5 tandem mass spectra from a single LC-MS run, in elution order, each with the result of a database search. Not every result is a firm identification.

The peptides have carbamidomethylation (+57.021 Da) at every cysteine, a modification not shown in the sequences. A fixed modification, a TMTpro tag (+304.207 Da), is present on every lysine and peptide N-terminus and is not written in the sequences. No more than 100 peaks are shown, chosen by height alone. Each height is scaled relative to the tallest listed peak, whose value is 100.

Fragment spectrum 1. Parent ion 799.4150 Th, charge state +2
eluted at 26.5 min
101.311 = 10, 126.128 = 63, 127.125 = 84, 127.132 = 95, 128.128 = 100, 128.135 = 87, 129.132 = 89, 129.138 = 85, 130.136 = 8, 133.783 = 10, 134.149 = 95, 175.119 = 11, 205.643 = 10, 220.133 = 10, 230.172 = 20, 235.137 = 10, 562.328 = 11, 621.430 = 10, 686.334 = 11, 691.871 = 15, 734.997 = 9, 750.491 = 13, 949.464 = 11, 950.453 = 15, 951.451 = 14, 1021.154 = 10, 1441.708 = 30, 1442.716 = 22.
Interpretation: no reliable match

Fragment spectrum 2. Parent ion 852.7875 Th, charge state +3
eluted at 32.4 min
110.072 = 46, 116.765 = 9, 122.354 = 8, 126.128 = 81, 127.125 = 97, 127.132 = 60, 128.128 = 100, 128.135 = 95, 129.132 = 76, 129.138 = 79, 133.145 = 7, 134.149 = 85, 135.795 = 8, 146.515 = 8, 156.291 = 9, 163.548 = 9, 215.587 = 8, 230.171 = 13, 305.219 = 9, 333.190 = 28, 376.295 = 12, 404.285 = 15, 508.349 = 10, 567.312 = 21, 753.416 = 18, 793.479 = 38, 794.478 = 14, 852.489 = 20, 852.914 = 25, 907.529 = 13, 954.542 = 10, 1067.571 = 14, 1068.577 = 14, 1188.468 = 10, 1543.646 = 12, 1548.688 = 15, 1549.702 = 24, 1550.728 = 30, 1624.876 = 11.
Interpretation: not identified

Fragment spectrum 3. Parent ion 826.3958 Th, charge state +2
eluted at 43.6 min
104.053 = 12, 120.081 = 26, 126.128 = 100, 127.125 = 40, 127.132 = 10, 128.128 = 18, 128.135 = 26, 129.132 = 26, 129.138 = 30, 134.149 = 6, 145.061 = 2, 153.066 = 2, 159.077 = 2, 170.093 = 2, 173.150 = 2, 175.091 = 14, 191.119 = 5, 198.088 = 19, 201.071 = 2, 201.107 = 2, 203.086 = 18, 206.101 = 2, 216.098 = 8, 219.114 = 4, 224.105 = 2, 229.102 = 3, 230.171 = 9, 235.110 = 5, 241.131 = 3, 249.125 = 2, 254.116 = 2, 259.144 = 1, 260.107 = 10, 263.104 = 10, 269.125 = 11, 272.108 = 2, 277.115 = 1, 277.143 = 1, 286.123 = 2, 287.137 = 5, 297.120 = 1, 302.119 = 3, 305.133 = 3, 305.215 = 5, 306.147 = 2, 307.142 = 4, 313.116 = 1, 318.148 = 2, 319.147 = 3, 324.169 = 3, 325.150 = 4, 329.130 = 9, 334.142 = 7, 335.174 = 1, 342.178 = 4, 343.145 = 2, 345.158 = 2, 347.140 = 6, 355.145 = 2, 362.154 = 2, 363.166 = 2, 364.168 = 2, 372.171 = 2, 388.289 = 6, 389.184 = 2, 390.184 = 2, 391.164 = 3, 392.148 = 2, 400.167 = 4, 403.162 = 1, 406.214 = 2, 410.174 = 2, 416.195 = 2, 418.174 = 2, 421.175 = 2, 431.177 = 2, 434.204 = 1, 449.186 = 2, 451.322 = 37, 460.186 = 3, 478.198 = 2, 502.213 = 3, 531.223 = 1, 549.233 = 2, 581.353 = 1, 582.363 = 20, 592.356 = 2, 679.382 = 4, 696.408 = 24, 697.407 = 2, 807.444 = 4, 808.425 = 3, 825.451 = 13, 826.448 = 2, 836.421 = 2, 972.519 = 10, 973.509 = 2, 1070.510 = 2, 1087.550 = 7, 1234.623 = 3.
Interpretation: none found

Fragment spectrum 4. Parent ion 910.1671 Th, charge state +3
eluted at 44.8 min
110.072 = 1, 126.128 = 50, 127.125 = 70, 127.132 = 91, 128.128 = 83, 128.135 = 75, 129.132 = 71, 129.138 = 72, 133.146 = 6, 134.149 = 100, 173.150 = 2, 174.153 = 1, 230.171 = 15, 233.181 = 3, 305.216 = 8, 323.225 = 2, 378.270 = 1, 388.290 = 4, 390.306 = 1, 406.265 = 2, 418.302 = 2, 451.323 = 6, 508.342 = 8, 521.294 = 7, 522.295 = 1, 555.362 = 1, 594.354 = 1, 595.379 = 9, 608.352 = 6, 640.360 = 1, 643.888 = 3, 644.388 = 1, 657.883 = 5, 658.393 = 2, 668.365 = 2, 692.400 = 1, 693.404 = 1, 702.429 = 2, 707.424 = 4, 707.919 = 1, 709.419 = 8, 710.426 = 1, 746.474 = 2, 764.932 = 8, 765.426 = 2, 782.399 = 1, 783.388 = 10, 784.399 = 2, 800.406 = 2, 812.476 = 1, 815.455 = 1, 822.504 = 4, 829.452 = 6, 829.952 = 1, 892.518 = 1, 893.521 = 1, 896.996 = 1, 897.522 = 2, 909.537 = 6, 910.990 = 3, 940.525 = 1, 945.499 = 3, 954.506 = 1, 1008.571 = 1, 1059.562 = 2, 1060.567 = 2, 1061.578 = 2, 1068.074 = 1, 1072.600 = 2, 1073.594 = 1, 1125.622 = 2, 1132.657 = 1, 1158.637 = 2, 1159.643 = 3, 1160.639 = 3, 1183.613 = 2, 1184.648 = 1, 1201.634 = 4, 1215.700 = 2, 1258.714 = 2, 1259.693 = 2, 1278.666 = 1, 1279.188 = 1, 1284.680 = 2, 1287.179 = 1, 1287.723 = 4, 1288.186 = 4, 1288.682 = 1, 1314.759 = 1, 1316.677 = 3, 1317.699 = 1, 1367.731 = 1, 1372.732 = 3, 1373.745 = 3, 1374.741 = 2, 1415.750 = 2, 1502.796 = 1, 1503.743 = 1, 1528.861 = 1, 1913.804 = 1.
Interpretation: none found
Seems to contain ions of: TDFDKVVDEYSLNSGK, charge 3, m/z 910.50; its peaks: y1+ 451.32, y2+ 508.34, y4+ 709.42, b4+ 783.39, y5+ 822.50, y6+ 909.54, y7+ 1072.60, y8+ 1201.63, b6+ 1314.76

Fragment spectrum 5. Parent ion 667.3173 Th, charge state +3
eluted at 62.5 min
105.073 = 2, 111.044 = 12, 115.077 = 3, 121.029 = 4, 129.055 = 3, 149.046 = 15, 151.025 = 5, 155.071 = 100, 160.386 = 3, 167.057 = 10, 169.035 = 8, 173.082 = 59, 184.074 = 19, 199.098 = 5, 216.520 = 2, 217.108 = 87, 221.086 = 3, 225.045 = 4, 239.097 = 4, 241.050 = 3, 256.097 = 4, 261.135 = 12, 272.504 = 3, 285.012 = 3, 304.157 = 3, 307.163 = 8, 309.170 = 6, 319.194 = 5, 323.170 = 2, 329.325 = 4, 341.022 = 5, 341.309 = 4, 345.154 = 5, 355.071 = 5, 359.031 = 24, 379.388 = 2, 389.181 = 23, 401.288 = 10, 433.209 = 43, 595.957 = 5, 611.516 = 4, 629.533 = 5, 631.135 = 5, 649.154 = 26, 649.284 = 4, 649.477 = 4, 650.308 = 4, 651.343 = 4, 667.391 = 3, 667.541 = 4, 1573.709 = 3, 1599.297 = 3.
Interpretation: none found

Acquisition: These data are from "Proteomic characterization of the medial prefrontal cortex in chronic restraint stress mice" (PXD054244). The biological source of the sample is Mus musculus. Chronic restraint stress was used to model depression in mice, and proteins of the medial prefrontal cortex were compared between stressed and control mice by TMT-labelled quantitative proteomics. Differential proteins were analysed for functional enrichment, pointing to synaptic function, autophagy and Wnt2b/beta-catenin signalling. Recorded for this sample: material: medial prefrontal cortex. The enzyme used for digestion was trypsin. Tandem mass spectra were obtained on Orbitrap Fusion Lumos.